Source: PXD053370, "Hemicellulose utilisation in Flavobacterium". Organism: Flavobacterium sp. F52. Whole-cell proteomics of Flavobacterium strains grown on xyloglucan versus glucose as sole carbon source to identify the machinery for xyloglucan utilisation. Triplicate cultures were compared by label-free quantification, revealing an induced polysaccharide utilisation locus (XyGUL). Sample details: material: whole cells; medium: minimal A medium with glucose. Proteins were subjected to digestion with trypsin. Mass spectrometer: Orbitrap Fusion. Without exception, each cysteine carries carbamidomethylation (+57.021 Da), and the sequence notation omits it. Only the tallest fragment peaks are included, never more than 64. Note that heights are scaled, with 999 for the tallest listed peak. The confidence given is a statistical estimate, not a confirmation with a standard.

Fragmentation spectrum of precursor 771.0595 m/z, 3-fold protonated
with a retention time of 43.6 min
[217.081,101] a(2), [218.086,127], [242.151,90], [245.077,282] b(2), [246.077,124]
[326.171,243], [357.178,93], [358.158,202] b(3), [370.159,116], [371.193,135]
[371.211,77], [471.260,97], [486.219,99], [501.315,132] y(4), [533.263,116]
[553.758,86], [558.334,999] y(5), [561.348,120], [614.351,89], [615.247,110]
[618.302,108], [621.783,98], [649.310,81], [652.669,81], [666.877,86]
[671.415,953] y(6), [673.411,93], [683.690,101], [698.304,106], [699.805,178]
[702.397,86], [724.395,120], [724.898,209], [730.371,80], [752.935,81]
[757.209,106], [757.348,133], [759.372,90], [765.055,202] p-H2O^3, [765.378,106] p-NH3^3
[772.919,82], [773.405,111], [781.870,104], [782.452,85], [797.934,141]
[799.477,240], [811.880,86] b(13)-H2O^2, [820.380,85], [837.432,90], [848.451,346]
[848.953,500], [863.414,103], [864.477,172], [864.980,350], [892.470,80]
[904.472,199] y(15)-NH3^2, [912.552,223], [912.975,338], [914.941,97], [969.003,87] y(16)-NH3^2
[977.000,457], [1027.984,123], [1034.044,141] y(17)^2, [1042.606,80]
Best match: DELQ(deam)ETFDKYELKLGNVLR, 0.40 or DELQETFDKYELKLGNVLR selected as M+1, 0.25 or DELQETFDKYELKLGN(deam)VLR, 0.05